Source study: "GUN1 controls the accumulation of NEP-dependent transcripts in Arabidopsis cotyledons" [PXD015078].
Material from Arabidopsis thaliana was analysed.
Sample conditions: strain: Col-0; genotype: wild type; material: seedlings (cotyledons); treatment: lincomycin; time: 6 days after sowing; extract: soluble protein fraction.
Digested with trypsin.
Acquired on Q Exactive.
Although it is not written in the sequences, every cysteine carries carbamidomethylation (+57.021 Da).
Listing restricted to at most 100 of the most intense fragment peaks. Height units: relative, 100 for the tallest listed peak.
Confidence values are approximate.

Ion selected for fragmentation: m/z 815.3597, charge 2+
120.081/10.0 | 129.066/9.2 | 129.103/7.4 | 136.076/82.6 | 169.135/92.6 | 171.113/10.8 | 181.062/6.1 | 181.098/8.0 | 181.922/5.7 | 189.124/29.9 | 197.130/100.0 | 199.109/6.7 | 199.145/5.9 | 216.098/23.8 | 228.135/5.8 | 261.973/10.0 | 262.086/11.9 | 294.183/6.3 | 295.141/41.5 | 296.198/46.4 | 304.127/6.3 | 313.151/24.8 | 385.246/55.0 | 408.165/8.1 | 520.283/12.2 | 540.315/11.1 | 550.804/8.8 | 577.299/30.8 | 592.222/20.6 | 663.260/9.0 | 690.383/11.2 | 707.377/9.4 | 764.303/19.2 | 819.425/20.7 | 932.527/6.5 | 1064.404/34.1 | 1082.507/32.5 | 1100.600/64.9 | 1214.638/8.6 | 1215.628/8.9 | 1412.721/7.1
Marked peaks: {"y2+ +VA": 189.124, "y4+ +PV": 385.246, "b2+ +NM(+15.99)": 262.086, "b5+ +CGI": 592.222, "b6+ +A": 663.260, "b7+ +T": 764.303, "y2-H2O+": 171.113, "b10-H2O+": 1064.404, "int. PVV": 296.198, "immonium Y": 136.076}
Match: NM(+15.99)CGIATCASYPVVA (90%)
Modifications: oxidation on M2
Formula: C67H108N18O23S3
Error: +3.2 ppm
Share of listed intensity explained: 34%
Bonds covered: 6 of 14
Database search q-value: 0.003
Order not shown by the fragments: N1-M2, C3-I5, C8-Y11, P12-V13, V14-A15